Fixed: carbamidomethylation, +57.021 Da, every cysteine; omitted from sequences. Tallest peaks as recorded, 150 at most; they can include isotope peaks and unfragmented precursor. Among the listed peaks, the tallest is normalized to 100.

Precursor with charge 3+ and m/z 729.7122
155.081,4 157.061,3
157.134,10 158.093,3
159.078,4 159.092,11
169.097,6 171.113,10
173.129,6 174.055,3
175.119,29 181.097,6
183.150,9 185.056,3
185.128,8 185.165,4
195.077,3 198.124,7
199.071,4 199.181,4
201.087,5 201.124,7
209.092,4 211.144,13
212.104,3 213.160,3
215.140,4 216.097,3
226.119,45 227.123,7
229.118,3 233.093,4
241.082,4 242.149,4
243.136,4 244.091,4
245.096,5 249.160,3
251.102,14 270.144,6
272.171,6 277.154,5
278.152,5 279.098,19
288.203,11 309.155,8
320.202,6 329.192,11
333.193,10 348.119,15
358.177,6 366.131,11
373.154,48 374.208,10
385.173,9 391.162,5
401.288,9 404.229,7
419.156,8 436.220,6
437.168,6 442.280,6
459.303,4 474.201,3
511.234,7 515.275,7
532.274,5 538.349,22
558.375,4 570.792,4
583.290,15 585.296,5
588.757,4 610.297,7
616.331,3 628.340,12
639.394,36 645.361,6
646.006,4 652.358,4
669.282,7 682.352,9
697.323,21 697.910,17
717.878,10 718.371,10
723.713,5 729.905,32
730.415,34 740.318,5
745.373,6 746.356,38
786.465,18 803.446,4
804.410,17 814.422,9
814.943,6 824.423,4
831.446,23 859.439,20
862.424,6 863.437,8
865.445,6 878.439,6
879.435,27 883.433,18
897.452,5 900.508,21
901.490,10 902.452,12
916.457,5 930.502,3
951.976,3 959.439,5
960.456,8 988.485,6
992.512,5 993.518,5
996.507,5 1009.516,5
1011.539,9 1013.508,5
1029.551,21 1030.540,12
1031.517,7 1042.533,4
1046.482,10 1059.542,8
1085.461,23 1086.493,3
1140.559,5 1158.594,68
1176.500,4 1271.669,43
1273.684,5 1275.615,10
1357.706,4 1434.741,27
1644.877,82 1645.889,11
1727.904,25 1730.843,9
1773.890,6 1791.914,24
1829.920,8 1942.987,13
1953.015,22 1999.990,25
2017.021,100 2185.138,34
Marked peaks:
y16 2017.021
y13 1644.877
b10 1158.594
int(PQM(ox)) 373.154
y10 1271.669
int(PQM(ox)PLY) 746.356
y5 639.394
y1 175.119
y11 1434.741
y14-CH4SO 1727.904
y16-NH3 1999.990
y14 1791.914
y4 538.349
y16-CH4SO 1953.015
y7 900.508
b9 1029.551
y6 786.465
int(PQM(ox)PL) 583.290
y2 288.203
y13 13C 1645.889
int(PLY) 374.208
b2 171.113
y11++ 717.878
y3 401.288
b9-H2O 1011.539
y13-NH3++ 814.422
y8++ 515.275
int(M(ox)PL) 358.177
int(PLYIEE) 745.373
y14-H2O 1773.890
y5++ 320.202
int(ENF) 391.162
b8 916.457
parent-H2O+++ 723.713
y9-H2O++ 570.792
int(PLYIE) 616.331
y15-NH3++ 951.976
y1-NH3 158.093
Possible peptides:
* VAPQM(ox)PLYIEENFTHILR | 99%
Mods: oxidation on M5
Formula: C100H155N25O28S
Calculated monoisotopic mass: 2186.1194 Da
Error: -2.1 ppm
Bond coverage: 14 of 17
Precursor neutral mass: 2186.115 Da
Order not fixed by the main ion series: V1-A2, P3-Q4, P6-L7

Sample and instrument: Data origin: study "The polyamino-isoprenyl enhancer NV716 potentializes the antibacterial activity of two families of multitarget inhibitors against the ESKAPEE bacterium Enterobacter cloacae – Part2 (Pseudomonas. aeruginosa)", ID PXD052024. Species: Pseudomonas aeruginosa BWHPSA046. Experimental condition: strain: PAO1; material: total cell lysate; extract: streptavidin enrichment of desthiobiotin-clicked proteins. Proteins were digested with trypsin. Measured on Q Exactive Plus. The peak lists were processed by MaxQuant, which moves fragments of known charge to their 1+ m/z.